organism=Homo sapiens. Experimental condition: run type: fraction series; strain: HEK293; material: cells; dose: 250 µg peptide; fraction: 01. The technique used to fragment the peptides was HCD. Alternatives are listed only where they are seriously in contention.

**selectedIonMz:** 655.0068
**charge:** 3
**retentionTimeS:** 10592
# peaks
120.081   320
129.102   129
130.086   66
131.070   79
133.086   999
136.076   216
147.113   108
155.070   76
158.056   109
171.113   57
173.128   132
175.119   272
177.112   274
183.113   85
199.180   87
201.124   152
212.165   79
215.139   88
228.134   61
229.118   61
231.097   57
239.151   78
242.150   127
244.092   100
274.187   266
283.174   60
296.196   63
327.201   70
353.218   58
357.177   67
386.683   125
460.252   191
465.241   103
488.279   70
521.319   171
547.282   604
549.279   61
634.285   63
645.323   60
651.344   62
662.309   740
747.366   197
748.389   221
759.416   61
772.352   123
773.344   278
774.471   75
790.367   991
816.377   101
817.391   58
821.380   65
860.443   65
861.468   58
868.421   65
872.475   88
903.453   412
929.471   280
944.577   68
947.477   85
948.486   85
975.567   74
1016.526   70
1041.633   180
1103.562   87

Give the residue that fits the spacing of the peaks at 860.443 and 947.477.
The gap amounts to 87.034; the matching residue is serine (S) at residue mass 87.032.

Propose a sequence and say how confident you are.
  IGIQDGYLSLLQDSGEVR: secure

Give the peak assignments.
175.119 (y1); 274.187 (y2); 460.252 (y4); 547.282 (y5); 662.309 (y6); 790.367 (y7); 903.453 (y8); 1016.526 (y9); 1103.562 (y10); 171.113 (b2); 747.366 (b7); 860.443 (b8); 947.477 (b9); 772.352 (y7-18); 773.344 (y7-17); 386.683 (y7-18^2); 929.471 (b9-18); 173.128 (LS-28 internal); 183.113 (LS-18 internal); 201.124 (LS internal); 229.118 (EV internal); 242.150 (IQ internal); 244.092 (QD internal); 357.177 (IQD internal); 136.076 (imm(Y)); 948.486 (b9 isotope)

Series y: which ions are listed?
y1, y2, y4, y5, y6, y7, y8, y9 and y10.

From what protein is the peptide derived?
Eukaryotic translation initiation factor 5A-1 (EIF5A, P63241), residues 92 to 109.